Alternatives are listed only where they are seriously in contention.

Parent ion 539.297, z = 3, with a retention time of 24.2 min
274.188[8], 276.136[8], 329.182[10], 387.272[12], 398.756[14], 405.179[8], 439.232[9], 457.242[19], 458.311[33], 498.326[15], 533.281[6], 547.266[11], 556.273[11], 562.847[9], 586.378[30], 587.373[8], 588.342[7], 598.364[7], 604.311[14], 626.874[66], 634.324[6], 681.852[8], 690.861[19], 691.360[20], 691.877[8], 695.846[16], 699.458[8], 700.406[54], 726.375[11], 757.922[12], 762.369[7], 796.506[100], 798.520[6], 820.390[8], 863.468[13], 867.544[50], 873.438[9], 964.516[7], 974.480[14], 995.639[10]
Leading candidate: TDFGAEKAPLQAIVR [secure, 99%]
PTMs: none | Elemental formula: C72H118N20O22 | Theoretical neutral mass: 1614.8730 Da | Explained intensity: 63% | Bond coverage: 12 of 14 | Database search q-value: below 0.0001 | Protein match: DEAD/DEAH box helicase (MXAN_4864, Q1D2V0) | Position in protein: 83-97 | Neutral mass: 1614.869 Da | Residues whose order the peaks leave open: L10-Q11, V14-R15
Assignments: 274.19: y2+, 276.14: int(FGA), 329.18: int(AEK), 387.27: y3+, 398.76: y7++, 405.18: int(FGAE), 458.31: y4+, 498.33: y9++, 562.85: y10++, 598.36: y11++, 626.87: y12++, 699.46: y6+, 700.41: y13++, 757.92: y14++, 796.51: y7+, 820.39: b8+, 867.54: y8+, 995.64: y9+

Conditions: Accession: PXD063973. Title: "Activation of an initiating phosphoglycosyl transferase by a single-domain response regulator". The origin of the sample is Myxococcus xanthus DK 1622. Sample conditions: strain: DK1622 background; material: cells. Proteolysis: trypsin. Instrument: Orbitrap Exploris 480; fragmentation: HCD.